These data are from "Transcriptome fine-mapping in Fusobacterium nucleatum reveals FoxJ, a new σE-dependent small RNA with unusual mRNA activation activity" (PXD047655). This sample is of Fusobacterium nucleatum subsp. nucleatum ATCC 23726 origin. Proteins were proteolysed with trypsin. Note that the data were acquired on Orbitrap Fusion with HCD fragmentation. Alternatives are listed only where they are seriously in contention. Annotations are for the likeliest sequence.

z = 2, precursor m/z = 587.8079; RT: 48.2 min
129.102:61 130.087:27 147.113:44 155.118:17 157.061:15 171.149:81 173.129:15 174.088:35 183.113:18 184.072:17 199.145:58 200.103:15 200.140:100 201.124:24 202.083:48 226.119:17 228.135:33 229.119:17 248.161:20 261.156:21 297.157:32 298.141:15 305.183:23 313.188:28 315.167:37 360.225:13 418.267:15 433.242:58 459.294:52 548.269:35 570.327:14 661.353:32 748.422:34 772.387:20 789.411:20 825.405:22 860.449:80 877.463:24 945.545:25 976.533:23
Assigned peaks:
| m/z | ion |
|---|---|
| 147.11 | y1 +K |
| 248.16 | y2 +T |
| 305.18 | y3 +G |
| 433.24 | y5 +GA |
| 548.27 | y6 +D |
| 661.35 | y7 +L |
| 789.41 | y8 +Q |
| 860.45 | y9 +A |
| 202.08 | b2 +NS |
| 315.17 | b3 +I |
| 129.10 | y1-H2O |
| 130.09 | y1-NH3 |
| 772.39 | y8-NH3 |
| 184.07 | b2-H2O |
| 297.16 | b3-H2O |
| 298.14 | b3-NH3 |
| 174.09 | a2 |
| 173.13 | SI-CO internal |
| 183.11 | SI-H2O internal |
| 200.10 | AQ internal |
| 201.12 | SI internal |
| 229.12 | LD internal |
| 313.19 | IAQ internal |
Ranking:
- NSIAQLDGAGTK, probability 99%
Elemental formula: C48H83N15O19 | Calculated monoisotopic mass: 1173.5990 Da | Precursor mass error: +1.9 ppm | Cleavages seen: 9 of 11 | From protein: Outer membrane autotransporter barrel domain protein (HMPREF0397_0489, D5RBA4) | Protein positions: 2714-2725 | Protein's organism: Fusobacterium nucleatum | Residues the ladder does not order: N1-S2, G8-A9